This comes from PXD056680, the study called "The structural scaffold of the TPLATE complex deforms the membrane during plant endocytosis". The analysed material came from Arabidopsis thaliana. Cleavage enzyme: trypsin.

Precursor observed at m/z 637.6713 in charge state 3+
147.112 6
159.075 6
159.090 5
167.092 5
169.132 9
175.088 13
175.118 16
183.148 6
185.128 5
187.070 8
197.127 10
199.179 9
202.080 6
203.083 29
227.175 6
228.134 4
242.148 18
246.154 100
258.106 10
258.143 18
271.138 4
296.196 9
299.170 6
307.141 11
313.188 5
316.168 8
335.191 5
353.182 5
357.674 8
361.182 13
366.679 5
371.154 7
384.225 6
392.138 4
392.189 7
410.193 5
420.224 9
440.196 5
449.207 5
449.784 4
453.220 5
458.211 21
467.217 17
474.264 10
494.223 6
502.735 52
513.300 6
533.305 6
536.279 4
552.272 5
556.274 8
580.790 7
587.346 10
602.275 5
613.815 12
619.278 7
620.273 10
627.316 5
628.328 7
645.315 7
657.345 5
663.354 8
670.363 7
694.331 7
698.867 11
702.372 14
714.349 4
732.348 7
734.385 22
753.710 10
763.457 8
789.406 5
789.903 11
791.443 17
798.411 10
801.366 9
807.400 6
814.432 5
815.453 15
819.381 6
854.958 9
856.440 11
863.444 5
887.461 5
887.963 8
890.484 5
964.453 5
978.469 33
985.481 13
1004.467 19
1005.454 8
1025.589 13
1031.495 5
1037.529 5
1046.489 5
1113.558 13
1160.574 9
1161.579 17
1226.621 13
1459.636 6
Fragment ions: 147.112 [y1 +K]; 307.141 [y2 +C[Carbamidomethyl]]; 420.224 [y3 +L]; 533.305 [y4 +I]; 670.363 [y5 +H]; 856.440 [y6 +W]; 985.481 [y7 +E]; 1113.558 [y8 +Q]; 1226.621 [y9 +L]; 613.815 [y9++]; 663.354 [y10++ +V]; 698.867 [y11++ +A]; 734.385 [y12++ +A]; 798.411 [y13++ +Q]; 854.958 [y14++ +L]; 890.484 [y15++ +A]; 203.083 [b2 +MA]; 316.168 [b3 +L]; 789.406 [y13-H2O++]; 789.903 [y13-NH3++]; 1037.529 [b10-H2O]; 175.088 [a2]; 242.148 [AAV internal]; 271.138 [QAA internal]; 159.090 [imm W]
Suggested sequence: MALQAAVLQEWHILC[Carbamidomethyl]K - high
Modifications: carbamidomethylation on C15 | Chemical formula: C86H139N23O22S2 | Calculated monoisotopic mass: 1909.9906 Da | Backbone bonds with an ion: 15 of 15 | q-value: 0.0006 | Precursor neutral mass: 1909.992 Da | Cleavage: one end was not made by the enzyme